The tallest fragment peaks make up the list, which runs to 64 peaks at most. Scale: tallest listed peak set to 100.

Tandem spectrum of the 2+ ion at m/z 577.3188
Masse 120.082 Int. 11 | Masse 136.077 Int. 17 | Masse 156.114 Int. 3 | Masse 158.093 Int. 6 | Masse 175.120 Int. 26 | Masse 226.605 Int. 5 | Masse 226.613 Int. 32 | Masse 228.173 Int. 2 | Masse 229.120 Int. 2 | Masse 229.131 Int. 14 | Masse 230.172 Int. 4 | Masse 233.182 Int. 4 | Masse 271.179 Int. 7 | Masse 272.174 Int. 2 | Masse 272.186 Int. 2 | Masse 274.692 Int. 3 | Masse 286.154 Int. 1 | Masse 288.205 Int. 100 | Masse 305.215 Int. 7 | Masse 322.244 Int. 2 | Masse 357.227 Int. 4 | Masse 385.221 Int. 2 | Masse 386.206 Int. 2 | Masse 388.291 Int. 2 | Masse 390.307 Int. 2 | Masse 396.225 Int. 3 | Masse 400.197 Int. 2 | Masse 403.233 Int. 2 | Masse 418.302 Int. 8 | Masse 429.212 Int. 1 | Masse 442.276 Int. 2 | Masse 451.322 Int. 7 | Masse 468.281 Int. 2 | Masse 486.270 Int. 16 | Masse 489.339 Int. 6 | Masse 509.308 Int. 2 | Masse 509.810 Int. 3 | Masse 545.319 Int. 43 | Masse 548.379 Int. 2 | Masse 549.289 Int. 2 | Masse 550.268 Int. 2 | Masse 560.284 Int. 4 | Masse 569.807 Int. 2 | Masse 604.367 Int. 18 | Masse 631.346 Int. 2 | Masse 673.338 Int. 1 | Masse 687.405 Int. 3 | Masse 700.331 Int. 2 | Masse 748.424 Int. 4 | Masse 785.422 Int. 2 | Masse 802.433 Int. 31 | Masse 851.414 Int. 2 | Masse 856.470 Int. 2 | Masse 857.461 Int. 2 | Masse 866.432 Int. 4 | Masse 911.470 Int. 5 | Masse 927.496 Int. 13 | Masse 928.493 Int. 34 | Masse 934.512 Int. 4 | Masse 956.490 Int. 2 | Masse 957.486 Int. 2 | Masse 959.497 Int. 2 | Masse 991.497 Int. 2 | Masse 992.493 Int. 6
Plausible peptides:
1. [TMTpro]-LADM[Oxidation]DLR - 99%
Share of listed intensity explained: 55%
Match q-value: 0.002
Measured neutral mass: 1152.623 Da
Order not shown by the fragments: none
What each peak is:
Masse 120.082 Int. 11 unassigned | Masse 136.077 Int. 17 unassigned | Masse 156.114 Int. 3 unassigned | Masse 158.093 Int. 6 y1-17 | Masse 175.120 Int. 26 y1 | Masse 226.605 Int. 5 unassigned | Masse 226.613 Int. 32 unassigned | Masse 228.173 Int. 2 unassigned | Masse 229.120 Int. 2 unassigned | Masse 229.131 Int. 14 unassigned | Masse 230.172 Int. 4 unassigned | Masse 233.182 Int. 4 unassigned | Masse 271.179 Int. 7 y2-17 | Masse 272.174 Int. 2 unassigned | Masse 272.186 Int. 2 unassigned | Masse 274.692 Int. 3 unassigned | Masse 286.154 Int. 1 unassigned | Masse 288.205 Int. 100 y2 | Masse 305.215 Int. 7 tag ion | Masse 322.244 Int. 2 unassigned | Masse 357.227 Int. 4 unassigned | Masse 385.221 Int. 2 y3-18 | Masse 386.206 Int. 2 y3-17 | Masse 388.291 Int. 2 unassigned | Masse 390.307 Int. 2 a1 | Masse 396.225 Int. 3 unassigned | Masse 400.197 Int. 2 unassigned | Masse 403.233 Int. 2 y3 | Masse 418.302 Int. 8 b1 | Masse 429.212 Int. 1 unassigned | Masse 442.276 Int. 2 unassigned | Masse 451.322 Int. 7 unassigned | Masse 468.281 Int. 2 unassigned | Masse 486.270 Int. 16 y4-64 | Masse 489.339 Int. 6 b2 | Masse 509.308 Int. 2 unassigned | Masse 509.810 Int. 3 unassigned | Masse 545.319 Int. 43 prec-64^2+ | Masse 548.379 Int. 2 unassigned | Masse 549.289 Int. 2 unassigned | Masse 550.268 Int. 2 y4 | Masse 560.284 Int. 4 unassigned | Masse 569.807 Int. 2 unassigned | Masse 604.367 Int. 18 b3 | Masse 631.346 Int. 2 unassigned | Masse 673.338 Int. 1 unassigned | Masse 687.405 Int. 3 b4-64 | Masse 700.331 Int. 2 unassigned | Masse 748.424 Int. 4 unassigned | Masse 785.422 Int. 2 unassigned | Masse 802.433 Int. 31 b5-64 | Masse 851.414 Int. 2 unassigned | Masse 856.470 Int. 2 unassigned | Masse 857.461 Int. 2 unassigned | Masse 866.432 Int. 4 b5 | Masse 911.470 Int. 5 unassigned | Masse 927.496 Int. 13 unassigned | Masse 928.493 Int. 34 unassigned | Masse 934.512 Int. 4 unassigned | Masse 956.490 Int. 2 unassigned | Masse 957.486 Int. 2 unassigned | Masse 959.497 Int. 2 unassigned | Masse 991.497 Int. 2 unassigned | Masse 992.493 Int. 6 unassigned

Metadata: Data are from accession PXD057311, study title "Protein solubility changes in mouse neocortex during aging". Sample source (organism): Mus musculus. Conditions of this sample: run type: fraction series; material: neocortex; fraction: basic pH fraction 64. Enzymatic digestion was performed using trypsin. Fragmentation was carried out by HCD, with Orbitrap Exploris 480 as the instrument.